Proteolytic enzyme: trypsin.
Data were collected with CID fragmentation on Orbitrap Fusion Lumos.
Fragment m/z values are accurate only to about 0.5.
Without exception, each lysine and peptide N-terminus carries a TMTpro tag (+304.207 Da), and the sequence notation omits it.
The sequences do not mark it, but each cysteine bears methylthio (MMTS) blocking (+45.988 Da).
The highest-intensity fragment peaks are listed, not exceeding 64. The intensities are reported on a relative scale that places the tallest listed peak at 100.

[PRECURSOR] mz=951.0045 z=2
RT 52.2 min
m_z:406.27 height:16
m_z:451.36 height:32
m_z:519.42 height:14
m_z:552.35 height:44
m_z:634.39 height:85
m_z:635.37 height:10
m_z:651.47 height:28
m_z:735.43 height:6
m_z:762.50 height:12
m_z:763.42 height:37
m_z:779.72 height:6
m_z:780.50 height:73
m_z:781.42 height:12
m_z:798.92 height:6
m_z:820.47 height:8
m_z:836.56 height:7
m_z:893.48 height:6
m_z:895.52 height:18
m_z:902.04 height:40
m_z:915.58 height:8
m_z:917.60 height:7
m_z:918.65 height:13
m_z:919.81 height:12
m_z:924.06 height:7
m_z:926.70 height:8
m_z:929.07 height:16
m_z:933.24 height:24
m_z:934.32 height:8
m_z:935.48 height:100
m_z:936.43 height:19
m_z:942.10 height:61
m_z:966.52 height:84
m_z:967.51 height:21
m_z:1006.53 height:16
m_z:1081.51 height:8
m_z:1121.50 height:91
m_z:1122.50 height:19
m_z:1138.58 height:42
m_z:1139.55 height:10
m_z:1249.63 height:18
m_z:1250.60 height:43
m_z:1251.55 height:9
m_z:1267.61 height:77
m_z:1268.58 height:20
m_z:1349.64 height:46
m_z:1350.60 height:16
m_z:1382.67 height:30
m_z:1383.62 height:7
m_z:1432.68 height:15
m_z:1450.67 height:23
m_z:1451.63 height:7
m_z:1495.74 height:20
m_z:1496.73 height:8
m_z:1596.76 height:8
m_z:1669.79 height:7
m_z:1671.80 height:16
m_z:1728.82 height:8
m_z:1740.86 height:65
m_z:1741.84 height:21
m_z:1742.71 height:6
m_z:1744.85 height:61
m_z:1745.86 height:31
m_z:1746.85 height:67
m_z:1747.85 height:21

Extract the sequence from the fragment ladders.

Taking the precursor at m/z 951.0045 with its charge of 2+, we get a neutral mass of 1899.994 Da.

y ions read from the C-terminal end; the starting point is water plus a proton (19.018):
y1 451.36: +432.34 = K(+304.21)
y2 552.35: +100.99 = T
y3 651.47: +99.12 = V
y4 780.50: +129.03 = E
y5 895.52: +115.02 = D
y6 966.52: +71.00 = A
y7 1081.51: +114.99 = D
y8 1138.58: +57.07 = G
y9 1267.61: +129.03 = E
y10 1382.67: +115.06 = D
y11 1495.74: +113.07 = L/I
Last y -> MH+ (whole peptide): 405.26 = T with the terminal +304.21

b ladder, starting at 1.007 for a proton, read from the N-terminus:
b1 406.27: +405.26 = T with the terminal +304.21
b2 519.42: +113.15 = L/I
b3 634.39: +114.97 = D
b4 763.42: +129.03 = E
b5 820.47: +57.05 = G
b6 935.48: +115.01 = D
b7 1006.53: +71.05 = A
b8 1121.50: +114.97 = D
b9 1250.60: +129.10 = E
b10 1349.64: +99.04 = V
b11 1450.67: +101.03 = T
How far from the last b ion to MH+ minus water? 432.32 = K(+304.21)

Peptide matched to the spectrum: TIDEGDADEVTK, computed mass 1899.992 Da. These steps cannot tell L from I.

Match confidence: 99%
Matched peaks: [(451.36, "y1"), (552.35, "y2"), (651.47, "y3"), (780.50, "y4"), (895.52, "y5"), (966.52, "y6"), (1081.51, "y7"), (1138.58, "y8"), (1267.61, "y9"), (1382.67, "y10"), (1495.74, "y11"), (406.27, "b1"), (519.42, "b2"), (634.39, "b3"), (763.42, "b4"), (820.47, "b5"), (935.48, "b6"), (1006.53, "b7"), (1121.50, "b8"), (1250.60, "b9"), (1349.64, "b10"), (1450.67, "b11"), (762.50, "y4-H2O"), (1249.63, "y9-H2O"), (917.60, "b6-H2O"), (1432.68, "b11-H2O"), (735.43, "a4"), (942.10, "precursor-H2O(2+)"), (635.37, "b3 13C"), (781.42, "y4 13C"), (936.43, "b6 13C"), (967.51, "y6 13C"), (1122.50, "b8 13C"), (1139.55, "y8 13C"), (1251.55, "b9 13C"), (1268.58, "y9 13C"), (1350.60, "b10 13C"), (1383.62, "y10 13C"), (1451.63, "b11 13C"), (1496.73, "y11 13C")]